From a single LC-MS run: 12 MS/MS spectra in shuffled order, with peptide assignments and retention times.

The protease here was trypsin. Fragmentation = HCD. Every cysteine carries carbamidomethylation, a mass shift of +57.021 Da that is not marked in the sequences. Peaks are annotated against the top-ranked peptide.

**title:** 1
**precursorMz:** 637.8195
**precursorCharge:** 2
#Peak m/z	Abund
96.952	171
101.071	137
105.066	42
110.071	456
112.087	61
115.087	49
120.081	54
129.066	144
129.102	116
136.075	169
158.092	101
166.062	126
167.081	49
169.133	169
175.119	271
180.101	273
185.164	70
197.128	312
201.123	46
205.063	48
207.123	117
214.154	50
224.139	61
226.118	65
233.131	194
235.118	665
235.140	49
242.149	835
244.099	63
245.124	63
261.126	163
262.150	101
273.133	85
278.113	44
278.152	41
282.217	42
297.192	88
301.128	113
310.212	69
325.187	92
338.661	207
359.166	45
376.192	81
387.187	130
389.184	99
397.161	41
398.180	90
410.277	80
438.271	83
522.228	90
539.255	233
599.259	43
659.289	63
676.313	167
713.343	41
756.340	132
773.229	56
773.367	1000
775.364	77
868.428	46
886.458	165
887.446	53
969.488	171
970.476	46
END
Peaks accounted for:
175.119,y1
262.150,y2
376.192,y3
539.255,y4
676.313,y5
338.661,y5^2+
773.367,y6
387.187,y6^2+
886.458,y7
129.066,b2
242.149,b3
389.184,b4
158.092,y1-17
245.124,y2-17
359.166,y3-17
522.228,y4-17
659.289,y5-17
756.340,y6-17
969.488,y8-64
224.139,b3-18
325.187,b4-64
438.271,b5-64
101.071,a2
214.154,a3
207.123,int(PH-28)
233.131,int(LM(+15.99)-28)
235.118,int(PH)
261.126,int(LM(+15.99))
273.133,int(HY-28)
278.113,int(YN)
301.128,int(HY)
398.180,int(PHY)
599.259,int(PHYNS)
110.071,Imm-H
112.087,Imm-R-17
136.075,Imm-Y
Possible sequences:
- GALM(+15.99)LPHYNSR (prob. 99%)
Recorded at 26.9 min

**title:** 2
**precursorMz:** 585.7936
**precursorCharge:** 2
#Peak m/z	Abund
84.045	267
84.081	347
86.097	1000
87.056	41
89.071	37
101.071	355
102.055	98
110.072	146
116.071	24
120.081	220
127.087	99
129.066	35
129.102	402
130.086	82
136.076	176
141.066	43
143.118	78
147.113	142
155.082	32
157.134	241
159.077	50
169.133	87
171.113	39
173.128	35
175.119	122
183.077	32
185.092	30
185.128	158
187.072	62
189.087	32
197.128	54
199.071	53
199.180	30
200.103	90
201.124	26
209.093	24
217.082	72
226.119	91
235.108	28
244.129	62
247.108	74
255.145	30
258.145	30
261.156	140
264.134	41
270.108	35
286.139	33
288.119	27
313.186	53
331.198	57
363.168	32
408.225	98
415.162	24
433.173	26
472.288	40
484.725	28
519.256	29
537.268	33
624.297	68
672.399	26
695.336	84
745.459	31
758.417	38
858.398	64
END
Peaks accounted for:
147.113,y1
261.156,y2
408.225,y3
537.268,y4
624.297,y5
695.336,y6
858.398,y7
185.128,b2
313.186,b3
129.102,y1-18
130.086,y1-17
244.129,y2-17
519.256,y4-18
484.725,y8-18^2+
157.134,a2
141.066,int(AS-18)
159.077,int(AS)
189.087,int(SE-28)
199.071,int(SE-18)
200.103,int(AQ)
217.082,int(SE)
235.108,int(YA)
270.108,int(ASE-18)
288.119,int(ASE)
363.168,int(AQY)
84.045,Imm-E-18
84.081,Imm-K-17
86.097,Imm-L/I
87.056,Imm-N
101.071,Imm-Q
102.055,Imm-E
120.081,Imm-F
136.076,Imm-Y
Possible sequences:
- IAQYASEFNK (prob. 99%)
Recorded at 24.9 min

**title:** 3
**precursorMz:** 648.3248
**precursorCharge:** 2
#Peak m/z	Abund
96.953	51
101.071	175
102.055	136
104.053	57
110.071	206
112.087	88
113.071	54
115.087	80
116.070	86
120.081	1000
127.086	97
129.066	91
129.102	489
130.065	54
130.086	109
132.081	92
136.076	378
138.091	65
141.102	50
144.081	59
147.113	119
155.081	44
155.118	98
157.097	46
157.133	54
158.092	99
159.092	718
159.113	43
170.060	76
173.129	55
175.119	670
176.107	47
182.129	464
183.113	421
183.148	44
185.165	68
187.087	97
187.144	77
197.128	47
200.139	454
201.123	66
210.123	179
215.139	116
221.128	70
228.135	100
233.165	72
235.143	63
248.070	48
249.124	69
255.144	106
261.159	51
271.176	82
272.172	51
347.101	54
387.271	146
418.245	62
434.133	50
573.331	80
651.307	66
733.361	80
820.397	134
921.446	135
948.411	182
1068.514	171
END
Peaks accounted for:
175.119,y1
387.271,y3
573.331,y5
733.361,y6
820.397,y7
921.446,y8
1068.514,y9
228.135,b2
158.092,y1-17
271.176,y2-17
210.123,b2-18
101.071,a1
200.139,a2
347.101,int(CAD)
434.133,int(SCAD)
112.087,Imm-R-17
120.081,Imm-F
Possible sequences:
- QVFTSCADVLR (prob. 99%)
Recorded at 34.9 min

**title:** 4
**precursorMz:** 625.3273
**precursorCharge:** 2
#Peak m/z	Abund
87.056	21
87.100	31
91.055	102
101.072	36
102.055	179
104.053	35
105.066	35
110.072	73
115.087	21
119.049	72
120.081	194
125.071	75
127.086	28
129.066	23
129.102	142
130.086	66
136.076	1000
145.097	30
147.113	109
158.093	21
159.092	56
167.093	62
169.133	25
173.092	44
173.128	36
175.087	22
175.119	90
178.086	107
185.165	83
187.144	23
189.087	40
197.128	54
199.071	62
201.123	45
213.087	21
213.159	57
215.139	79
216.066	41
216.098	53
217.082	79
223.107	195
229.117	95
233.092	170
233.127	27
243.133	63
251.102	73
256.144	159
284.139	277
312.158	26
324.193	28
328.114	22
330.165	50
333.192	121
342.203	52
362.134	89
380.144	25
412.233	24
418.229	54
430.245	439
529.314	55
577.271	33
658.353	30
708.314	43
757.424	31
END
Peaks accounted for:
147.113,y1
333.192,y2
430.245,y3
529.314,y4
658.353,y5
757.424,y6
251.102,b2
380.144,b3
129.102,y1-18
130.086,y1-17
412.233,y3-18
233.092,b2-18
362.134,b3-18
223.107,a2
169.133,int(VP-28)
185.165,int(LV-28)
189.087,int(SE-28)
197.128,int(VP)
199.071,int(SE-18)
201.123,int(VE-28)
213.159,int(LV)
215.139,int(EL-28)
217.082,int(SE)
229.117,int(VE)
243.133,int(EL)
256.144,int(PW-28)
284.139,int(PW)
312.158,int(SEL-18)
324.193,int(ELV-18)
330.165,int(SEL)
342.203,int(ELV)
102.055,Imm-E
136.076,Imm-Y
159.092,Imm-W
Possible sequences:
- YSELVEVPWK (prob. 99%)
Recorded at 50.1 min

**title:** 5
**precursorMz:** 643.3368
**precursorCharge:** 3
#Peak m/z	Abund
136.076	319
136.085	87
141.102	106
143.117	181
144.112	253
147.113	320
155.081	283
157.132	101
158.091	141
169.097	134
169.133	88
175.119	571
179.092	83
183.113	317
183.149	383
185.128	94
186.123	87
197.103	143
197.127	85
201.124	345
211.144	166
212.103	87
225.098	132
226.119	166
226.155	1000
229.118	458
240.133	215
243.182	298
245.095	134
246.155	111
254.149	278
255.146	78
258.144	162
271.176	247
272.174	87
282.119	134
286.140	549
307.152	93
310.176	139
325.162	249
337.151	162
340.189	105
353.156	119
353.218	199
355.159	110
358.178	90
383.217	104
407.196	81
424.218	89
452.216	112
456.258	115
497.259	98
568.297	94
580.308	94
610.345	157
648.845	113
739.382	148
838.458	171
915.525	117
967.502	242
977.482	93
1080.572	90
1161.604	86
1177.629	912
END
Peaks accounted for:
175.119,y1
246.155,y2
383.217,y3
497.259,y4
610.345,y5
739.382,y6
838.458,y7
967.502,y8
1080.572,y9
1177.629,y10
229.118,b2
286.140,b3
158.091,y1-17
580.308,y10-18^2+
648.845,y11-18^2+
201.124,a2
258.144,a3
282.119,int(GSH)
340.189,int(PIE)
353.156,int(AGSH)
568.297,int(PIEVE)
Possible sequences:
- LDGLAGSHPIEVEINHAR (prob. 99%)
Recorded at 34.0 min

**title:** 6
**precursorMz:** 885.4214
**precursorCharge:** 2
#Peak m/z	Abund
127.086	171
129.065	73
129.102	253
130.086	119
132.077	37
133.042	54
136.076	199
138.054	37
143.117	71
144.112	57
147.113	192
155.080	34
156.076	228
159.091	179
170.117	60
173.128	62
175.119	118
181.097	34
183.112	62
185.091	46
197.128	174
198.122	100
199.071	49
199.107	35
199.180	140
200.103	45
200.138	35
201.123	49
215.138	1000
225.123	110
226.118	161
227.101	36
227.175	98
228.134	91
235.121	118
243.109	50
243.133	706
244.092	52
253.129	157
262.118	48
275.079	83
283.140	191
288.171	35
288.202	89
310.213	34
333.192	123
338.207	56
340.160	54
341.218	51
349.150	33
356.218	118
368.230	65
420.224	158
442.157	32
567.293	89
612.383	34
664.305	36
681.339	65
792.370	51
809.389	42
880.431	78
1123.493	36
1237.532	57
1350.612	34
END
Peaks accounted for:
147.113,y1
333.192,y2
420.224,y3
567.293,y4
681.339,y5
809.389,y6
880.431,y7
243.133,b2
356.218,b3
1350.612,b11
129.102,y1-18
130.086,y1-17
664.305,y5-17
792.370,y6-17
1123.493,y9-64
225.123,b2-18
338.207,b3-18
215.138,a2
199.180,int(II-28)
200.103,int(AQ)
200.138,int(LN-28)
227.175,int(II)
228.134,int(LN)
243.109,int(QN)
262.118,int(NF)
275.079,int(NC)
341.218,int(ILN)
349.150,int(NFS)
133.042,Imm-C(cam)
159.091,Imm-W
Possible sequences:
- EIILNCM(+15.99)AQNFSWK (prob. 99%)
Recorded at 52.0 min

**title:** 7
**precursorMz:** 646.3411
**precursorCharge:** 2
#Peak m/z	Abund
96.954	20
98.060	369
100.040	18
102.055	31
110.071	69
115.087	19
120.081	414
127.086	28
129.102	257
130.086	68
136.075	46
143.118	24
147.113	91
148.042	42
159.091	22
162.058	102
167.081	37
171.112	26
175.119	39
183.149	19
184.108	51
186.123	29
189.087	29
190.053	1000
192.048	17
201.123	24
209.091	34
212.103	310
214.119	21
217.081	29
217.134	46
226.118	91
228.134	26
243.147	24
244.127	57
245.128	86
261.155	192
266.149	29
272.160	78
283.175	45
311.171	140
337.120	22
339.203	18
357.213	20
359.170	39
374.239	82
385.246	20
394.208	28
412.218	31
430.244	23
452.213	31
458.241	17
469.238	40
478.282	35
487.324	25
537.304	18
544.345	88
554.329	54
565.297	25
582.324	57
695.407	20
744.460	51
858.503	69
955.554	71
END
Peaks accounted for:
147.113,y1
261.155,y2
374.239,y3
487.324,y4
544.345,y5
744.460,y7
858.503,y8
955.554,y9
478.282,y9^2+
190.053,b1
337.120,b2
129.102,y1-18
130.086,y1-17
244.127,y2-17
357.213,y3-17
162.058,a1
143.118,int(GL-28)
171.112,int(GL)
184.108,int(PN-28)
186.123,int(NV-28)
201.123,int(VT)
212.103,int(PN)
214.119,int(NV)
217.134,int(FP-28)
228.134,int(LN)
245.128,int(FP)
272.160,int(TGL)
311.171,int(PNV)
359.170,int(FPN)
385.246,int(TGLL)
412.218,int(PNVT)
458.241,int(FPNV)
469.238,int(PNVTG)
582.324,int(PNVTGL)
120.081,Imm-F
Possible sequences:
- (+42.01)-M(+15.99)FPNVTGLLNK (prob. 99%)
Recorded at 64.7 min

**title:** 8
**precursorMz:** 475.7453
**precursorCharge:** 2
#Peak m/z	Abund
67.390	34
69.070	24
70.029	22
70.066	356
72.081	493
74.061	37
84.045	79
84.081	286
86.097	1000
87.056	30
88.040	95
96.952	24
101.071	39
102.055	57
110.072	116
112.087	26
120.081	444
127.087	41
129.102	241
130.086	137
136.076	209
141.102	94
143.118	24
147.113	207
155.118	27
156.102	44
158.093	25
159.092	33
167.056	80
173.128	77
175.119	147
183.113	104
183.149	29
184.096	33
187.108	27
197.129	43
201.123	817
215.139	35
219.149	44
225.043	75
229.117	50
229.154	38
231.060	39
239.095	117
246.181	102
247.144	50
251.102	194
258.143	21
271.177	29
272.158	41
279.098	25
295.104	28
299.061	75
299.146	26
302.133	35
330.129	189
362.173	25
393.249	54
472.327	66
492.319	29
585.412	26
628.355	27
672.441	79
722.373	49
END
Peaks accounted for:
147.113,y1
246.181,y2
393.249,y3
492.319,y4
722.373,y6
229.117,b2
129.102,y1-18
130.086,y1-17
229.154,y2-17
88.040,a1
201.123,a2
219.149,int(VF-28)
231.060,int(DD)
247.144,int(VF)
330.129,int(DDV)
362.173,int(DVF)
72.081,Imm-V
84.081,Imm-K-17
86.097,Imm-L/I
120.081,Imm-F
Possible sequences:
- DLDDVFVK (prob. 98%)
Recorded at 42.2 min

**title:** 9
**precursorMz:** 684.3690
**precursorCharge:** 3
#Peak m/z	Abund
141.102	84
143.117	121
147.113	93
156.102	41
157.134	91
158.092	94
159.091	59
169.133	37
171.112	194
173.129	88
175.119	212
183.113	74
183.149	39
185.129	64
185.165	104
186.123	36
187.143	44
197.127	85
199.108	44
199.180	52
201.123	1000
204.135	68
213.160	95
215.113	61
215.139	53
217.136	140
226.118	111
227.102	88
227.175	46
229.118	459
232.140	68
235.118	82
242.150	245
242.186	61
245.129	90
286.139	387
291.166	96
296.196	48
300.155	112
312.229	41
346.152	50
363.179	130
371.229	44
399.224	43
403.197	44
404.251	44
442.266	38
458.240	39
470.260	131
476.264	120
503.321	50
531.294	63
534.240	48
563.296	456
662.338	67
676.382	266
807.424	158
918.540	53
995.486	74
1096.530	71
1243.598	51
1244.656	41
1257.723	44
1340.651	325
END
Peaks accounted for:
175.119,y1
232.140,y2
363.179,y3
476.264,y4
563.296,y5
676.382,y6
807.424,y7
995.486,y9
1096.530,y10
1243.598,y11
1340.651,y12
229.118,b2
286.139,b3
399.224,b4
470.260,b5
158.092,y1-17
215.113,y2-17
346.152,y3-17
201.123,a2
371.229,a4
442.266,a5
143.117,int(LG-28)
157.134,int(LA-28)
171.112,int(LG)
185.129,int(LA)
242.150,int(GLA)
242.186,int(IK)
245.129,int(PF)
403.197,int(PFTG)
534.240,int(PFTGM)
Possible sequences:
- DLGLAIKPFTGMMISLMGR (prob. 99%)
Recorded at 73.2 min

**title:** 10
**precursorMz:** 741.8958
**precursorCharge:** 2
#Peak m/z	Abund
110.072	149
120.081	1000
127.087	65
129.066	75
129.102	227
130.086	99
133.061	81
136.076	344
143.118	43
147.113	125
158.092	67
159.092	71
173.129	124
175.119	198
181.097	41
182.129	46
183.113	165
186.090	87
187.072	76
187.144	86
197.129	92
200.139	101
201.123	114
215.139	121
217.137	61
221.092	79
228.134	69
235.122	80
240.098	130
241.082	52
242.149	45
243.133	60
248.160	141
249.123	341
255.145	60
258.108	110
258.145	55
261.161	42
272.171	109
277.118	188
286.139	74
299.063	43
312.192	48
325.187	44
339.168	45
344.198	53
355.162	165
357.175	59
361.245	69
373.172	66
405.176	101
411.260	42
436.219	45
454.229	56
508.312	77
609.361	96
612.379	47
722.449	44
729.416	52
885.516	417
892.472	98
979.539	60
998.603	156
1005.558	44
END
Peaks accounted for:
147.113,y1
248.160,y2
361.245,y3
508.312,y4
609.361,y5
722.449,y6
979.539,y8
277.118,b2
405.176,b3
129.102,y1-18
130.086,y1-17
249.123,a2
339.168,int(EQV-18)
357.175,int(EQV)
120.081,Imm-F
Possible sequences:
- FEQVEQLTFLTK (prob. 99%)
Recorded at 54.5 min

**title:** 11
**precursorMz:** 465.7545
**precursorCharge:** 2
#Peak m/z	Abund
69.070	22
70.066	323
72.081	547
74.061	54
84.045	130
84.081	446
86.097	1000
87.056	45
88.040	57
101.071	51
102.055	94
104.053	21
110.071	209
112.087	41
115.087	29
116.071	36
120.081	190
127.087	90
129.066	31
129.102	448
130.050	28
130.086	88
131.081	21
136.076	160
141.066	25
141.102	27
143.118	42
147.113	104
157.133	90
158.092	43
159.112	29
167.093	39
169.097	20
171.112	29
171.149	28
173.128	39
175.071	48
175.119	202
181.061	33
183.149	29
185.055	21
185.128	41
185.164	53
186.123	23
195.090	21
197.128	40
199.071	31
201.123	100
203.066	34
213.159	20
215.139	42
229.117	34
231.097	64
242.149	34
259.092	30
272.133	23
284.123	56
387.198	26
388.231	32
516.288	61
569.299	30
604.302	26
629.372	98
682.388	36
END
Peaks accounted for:
175.119,y1
388.231,y3
516.288,y4
629.372,y5
203.066,b2
158.092,y1-17
272.133,y2-17
185.055,b2-18
284.123,b3-18
88.040,a1
175.071,a2
72.081,Imm-V
84.045,Imm-Q-17
86.097,Imm-L/I
87.056,Imm-N
101.071,Imm-Q
112.087,Imm-R-17
Possible sequences:
- DSVLQVNR (prob. 98%)
Recorded at 21.3 min

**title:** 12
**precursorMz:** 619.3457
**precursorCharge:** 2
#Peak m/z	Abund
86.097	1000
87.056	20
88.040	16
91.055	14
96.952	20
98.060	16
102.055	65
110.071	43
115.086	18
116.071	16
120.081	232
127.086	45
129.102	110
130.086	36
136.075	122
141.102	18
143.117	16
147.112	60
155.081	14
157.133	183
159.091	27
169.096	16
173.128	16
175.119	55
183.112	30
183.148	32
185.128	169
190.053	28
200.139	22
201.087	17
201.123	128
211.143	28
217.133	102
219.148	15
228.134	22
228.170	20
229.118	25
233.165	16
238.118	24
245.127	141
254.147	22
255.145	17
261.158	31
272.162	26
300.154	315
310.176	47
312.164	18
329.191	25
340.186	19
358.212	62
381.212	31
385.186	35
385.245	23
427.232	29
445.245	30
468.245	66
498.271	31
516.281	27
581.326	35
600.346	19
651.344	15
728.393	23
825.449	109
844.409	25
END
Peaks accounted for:
147.112,y1
310.176,y2
381.212,y3
468.245,y4
581.326,y5
728.393,y6
825.449,y7
185.128,b2
300.154,b3
129.102,y1-18
130.086,y1-17
157.133,a2
272.162,a3
173.128,int(LS-28)
183.112,int(LS-18)
183.148,int(IP-28)
201.123,int(LS)
211.143,int(IP)
217.133,int(PF-28)
229.118,int(DI)
233.165,int(FL-28)
245.127,int(PF)
261.158,int(FL)
358.212,int(IPF)
445.245,int(PFLS)
516.281,int(PFLSA)
86.097,Imm-L/I
88.040,Imm-D
120.081,Imm-F
136.075,Imm-Y
Possible sequences:
- IADIPFLSAYK (prob. 99%)
Recorded at 59.9 min